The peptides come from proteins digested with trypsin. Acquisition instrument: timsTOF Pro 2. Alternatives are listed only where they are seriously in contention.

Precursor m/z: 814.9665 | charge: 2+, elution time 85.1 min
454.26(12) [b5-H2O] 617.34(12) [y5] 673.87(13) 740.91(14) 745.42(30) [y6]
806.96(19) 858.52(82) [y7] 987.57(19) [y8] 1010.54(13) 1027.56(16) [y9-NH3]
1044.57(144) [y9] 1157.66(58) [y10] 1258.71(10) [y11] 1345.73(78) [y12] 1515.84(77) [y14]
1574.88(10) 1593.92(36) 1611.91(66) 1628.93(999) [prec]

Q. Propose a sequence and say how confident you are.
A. LGLSTLGELKQNLSR
Est. probability: 0.99

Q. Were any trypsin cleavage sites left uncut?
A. 1, namely after K10.